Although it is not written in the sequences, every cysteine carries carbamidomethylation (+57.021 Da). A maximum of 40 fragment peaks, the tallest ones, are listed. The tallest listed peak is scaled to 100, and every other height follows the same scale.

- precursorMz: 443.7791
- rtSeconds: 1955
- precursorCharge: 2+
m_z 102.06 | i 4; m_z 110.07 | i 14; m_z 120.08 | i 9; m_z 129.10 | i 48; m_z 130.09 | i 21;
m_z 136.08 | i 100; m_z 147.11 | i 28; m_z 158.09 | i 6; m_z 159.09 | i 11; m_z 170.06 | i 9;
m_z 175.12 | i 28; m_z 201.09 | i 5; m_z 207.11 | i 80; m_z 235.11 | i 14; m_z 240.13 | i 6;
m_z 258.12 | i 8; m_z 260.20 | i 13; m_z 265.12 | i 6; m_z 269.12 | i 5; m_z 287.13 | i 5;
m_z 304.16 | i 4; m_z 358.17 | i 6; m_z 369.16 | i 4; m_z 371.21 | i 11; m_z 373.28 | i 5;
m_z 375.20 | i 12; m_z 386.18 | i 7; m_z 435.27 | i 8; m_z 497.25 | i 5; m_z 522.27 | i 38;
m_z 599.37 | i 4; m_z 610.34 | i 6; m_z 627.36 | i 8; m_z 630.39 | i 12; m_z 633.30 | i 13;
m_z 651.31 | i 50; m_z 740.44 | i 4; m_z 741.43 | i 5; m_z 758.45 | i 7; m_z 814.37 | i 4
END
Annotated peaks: 147.11 (y1) | 260.20 (y2) | 373.28 (y3) | 630.39 (y5) | 758.45 (y6) | 627.36 (b5) | 740.44 (b6) | 129.10 (y1-18) | 130.09 (y1-17) | 741.43 (y6-17) | 240.13 (b2-17) | 497.25 (b4-17) | 610.34 (b5-17) | 599.37 (a5) | 435.27 (precursor-17^2) | 371.21 (internal AWL) | 386.18 (internal QAW) | 159.09 (Imm-W)
Top candidate: KQAWLIK (0.99)
Modified residues: none
Elemental formula: C43H71N11O9
Precursor error: +0.0 ppm
Bonds covered: 5 of 6
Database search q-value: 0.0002
Protein: Solute carrier family 12 member 1 (SLC12A1, Q13621)
Organism: Homo sapiens
Measured neutral mass: 885.544 Da

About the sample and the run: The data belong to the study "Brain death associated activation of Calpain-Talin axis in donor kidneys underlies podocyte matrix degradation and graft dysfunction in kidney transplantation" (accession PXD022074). The analysed material came from Homo sapiens. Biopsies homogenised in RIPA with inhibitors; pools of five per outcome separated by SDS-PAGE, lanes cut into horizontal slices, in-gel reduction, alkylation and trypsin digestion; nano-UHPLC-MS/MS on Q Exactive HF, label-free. Experimental condition: run type: fraction series; material: kidney cortex biopsy, pooled; fraction: gel slice 06. enzyme=trypsin. Instrument: Q Exactive HF.